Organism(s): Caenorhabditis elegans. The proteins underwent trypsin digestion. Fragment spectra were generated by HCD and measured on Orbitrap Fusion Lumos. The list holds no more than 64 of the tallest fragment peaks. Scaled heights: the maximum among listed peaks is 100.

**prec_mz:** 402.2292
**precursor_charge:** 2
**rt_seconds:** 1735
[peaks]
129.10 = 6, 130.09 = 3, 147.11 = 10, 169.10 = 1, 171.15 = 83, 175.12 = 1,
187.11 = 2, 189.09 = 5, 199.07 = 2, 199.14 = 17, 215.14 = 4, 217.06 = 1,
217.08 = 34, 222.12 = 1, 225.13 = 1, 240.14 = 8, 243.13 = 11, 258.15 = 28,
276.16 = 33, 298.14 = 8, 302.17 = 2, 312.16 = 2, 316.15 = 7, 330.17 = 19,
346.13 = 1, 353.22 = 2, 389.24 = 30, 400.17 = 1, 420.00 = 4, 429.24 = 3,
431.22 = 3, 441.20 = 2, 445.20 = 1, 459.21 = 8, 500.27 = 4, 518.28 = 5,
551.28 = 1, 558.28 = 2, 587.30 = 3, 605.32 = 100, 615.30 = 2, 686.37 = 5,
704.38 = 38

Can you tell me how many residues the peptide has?
It has 7 residues.

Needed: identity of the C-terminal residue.
It is lysine (K).

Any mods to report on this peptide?
None to report.

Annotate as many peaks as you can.
605.32 [y5]; 171.15 [a2]; 704.38 [y6]; 217.08 [internal SE]; 276.16 [y2]; 389.24 [y3]; 258.15 [y2-H2O]; 330.17 [internal SEI]; 199.14 [b2]; 243.13 [internal EI]; 147.11 [y1]; 459.21 [internal SEIE]; 298.14 [internal VSE-H2O]; 316.15 [internal VSE]; 129.10 [y1-H2O]; 518.28 [y4]; 686.37 [y6-H2O]; 189.09 [internal SE-CO]; 215.14 [internal EI-CO]; 500.27 [y4-H2O]; 587.30 [y5-H2O]; 130.09 [y1-NH3]; 429.24 [internal VSEI]; 312.16 [internal SEI-H2O]; 187.11 [internal VS]; 199.07 [internal SE-H2O]; 169.10 [internal VS-H2O]; 225.13 [internal EI-H2O]

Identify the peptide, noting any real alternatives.
VVSEIEK (prob. 99%)

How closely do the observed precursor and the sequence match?
Theory gives m/z 402.2291; the error is then +0.3 ppm.